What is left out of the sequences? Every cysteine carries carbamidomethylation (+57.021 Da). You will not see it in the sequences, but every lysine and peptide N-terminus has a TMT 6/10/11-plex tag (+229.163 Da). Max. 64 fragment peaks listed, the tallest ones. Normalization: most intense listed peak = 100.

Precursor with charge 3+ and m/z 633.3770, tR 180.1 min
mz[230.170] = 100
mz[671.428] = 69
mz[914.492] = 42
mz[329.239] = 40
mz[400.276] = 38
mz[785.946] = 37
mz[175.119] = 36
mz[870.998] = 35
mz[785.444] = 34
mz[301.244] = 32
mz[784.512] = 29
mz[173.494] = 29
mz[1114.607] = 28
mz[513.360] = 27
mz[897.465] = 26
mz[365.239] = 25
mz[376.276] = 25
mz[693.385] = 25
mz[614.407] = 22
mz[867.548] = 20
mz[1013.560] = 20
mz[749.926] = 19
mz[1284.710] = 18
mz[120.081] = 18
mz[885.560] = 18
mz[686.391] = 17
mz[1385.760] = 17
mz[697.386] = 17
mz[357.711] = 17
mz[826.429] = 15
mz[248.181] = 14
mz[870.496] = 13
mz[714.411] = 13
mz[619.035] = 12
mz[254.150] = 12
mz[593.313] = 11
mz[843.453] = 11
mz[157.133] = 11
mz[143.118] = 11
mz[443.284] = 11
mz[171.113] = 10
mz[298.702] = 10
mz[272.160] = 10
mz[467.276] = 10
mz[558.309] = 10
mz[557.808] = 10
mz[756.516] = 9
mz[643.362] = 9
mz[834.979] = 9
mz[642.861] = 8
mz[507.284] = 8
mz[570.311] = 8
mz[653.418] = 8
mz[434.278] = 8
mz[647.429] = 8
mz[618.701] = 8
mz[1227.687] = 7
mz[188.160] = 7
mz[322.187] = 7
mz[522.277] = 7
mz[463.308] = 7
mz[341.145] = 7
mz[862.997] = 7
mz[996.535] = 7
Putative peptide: VALGTLLHCQSLK
Match confidence: likely, 80%
Measured neutral mass: 1897.109 Da
Peak annotations: 376.28 -> y1+, 1114.61 -> y7+, 557.81 -> y7++, 1227.69 -> y8+, 1385.76 -> y10+, 693.39 -> y10++, 749.93 -> y11++, 785.44 -> y12++, 329.24 -> b1+, 400.28 -> b2+, 513.36 -> b3+, 671.43 -> b5+, 784.51 -> b6+, 653.42 -> b5-H2O+, 301.24 -> a1+, 230.17 -> cleaved tag, 558.31 -> y7++ M+1, 785.95 -> y12++ M+1

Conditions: The biological material was derived from Sus scrofa domesticus. Sample conditions: strain: Large White; material: myocardial tissue. Proteolysis was carried out with trypsin. Tandem mass spectra were obtained on Orbitrap Fusion by means of HCD fragmentation.